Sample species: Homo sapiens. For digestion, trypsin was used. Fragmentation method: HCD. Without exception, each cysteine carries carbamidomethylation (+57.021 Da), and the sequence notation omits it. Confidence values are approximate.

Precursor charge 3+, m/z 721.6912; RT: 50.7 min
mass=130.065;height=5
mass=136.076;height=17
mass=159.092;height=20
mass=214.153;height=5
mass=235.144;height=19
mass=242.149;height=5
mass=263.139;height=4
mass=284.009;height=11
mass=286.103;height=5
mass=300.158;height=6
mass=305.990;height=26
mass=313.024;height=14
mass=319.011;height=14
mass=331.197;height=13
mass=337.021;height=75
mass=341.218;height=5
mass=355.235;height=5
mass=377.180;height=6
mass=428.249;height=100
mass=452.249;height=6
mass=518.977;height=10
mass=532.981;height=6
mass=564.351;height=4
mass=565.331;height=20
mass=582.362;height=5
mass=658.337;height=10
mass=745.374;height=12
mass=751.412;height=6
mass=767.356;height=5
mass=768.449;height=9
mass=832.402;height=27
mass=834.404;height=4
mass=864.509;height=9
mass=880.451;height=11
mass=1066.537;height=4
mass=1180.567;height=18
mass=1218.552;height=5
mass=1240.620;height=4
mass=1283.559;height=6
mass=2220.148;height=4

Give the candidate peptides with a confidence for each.
QLLNLWISDTM[Oxidation]SSTEPPSK
How sure: 99%
Runners-up: none

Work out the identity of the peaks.
immonium W at 159.09 | a2 at 214.15 | b2 at 242.15 | y3 at 331.20 | internal LLN at 341.22 | b3 at 355.24 | y4 at 428.25 | b4-NH3 at 452.25 | b5-H2O at 564.35 | b5-NH3 at 565.33 | b5 at 582.36 | y6 at 658.34 | y7 at 745.37 | b6-NH3 at 751.41 | b6 at 768.45 | y8 at 832.40 | b7-NH3 at 864.51 | b9-NH3 at 1066.54 | y12-CH4SO at 1218.55

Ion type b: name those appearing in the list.
b2, b3, b5 and b6.